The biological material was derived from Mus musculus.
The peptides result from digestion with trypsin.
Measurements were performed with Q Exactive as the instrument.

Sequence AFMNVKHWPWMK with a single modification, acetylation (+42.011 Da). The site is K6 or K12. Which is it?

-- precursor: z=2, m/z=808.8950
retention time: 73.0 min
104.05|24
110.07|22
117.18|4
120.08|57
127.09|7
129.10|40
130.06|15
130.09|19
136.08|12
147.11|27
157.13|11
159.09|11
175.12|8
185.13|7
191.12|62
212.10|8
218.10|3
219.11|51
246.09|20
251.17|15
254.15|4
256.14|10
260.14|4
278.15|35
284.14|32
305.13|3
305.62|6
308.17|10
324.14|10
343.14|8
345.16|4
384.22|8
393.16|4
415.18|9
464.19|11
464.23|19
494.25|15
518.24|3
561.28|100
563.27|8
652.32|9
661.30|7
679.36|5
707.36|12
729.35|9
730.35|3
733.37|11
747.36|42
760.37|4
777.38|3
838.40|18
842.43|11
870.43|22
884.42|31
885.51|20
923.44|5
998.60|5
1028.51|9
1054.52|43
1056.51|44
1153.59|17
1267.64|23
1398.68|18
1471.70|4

The site of modification is K6; the peptide is AFMNVK[Acetyl]HWPWMK. Looking at y4 at 561.28, y5 at 747.36 and b8 at 1056.51, the match is with K6, not with K12.

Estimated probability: 99%
Peaks accounted for:
561.28 → y4
191.12 → a2
120.08 → imm(F)
219.11 → b2
1056.51 → b8
1054.52 → y7
747.36 → y5
129.10 → y1-H2O
278.15 → y2
284.14 → internal-WP
884.42 → y6
147.11 → y1
104.05 → imm(M)
1267.64 → y9
110.07 → imm(H)
870.43 → b7
246.09 → internal-MN
464.23 → y3
130.09 → y1-NH3
1398.68 → y10
1153.59 → y8
494.25 → internal-K[Acetyl]HW
842.43 → a7
159.09 → imm(W)
733.37 → b6
464.19 → b4
256.14 → internal-WP-CO
308.17 → internal-K[Acetyl]H
324.14 → internal-HW
415.18 → internal-PWM
1028.51 → a8
563.27 → b5
384.22 → internal-NVK[Acetyl]
393.16 → internal-FMN
260.14 → y2-H2O
345.16 → internal-MNV
218.10 → internal-MN-CO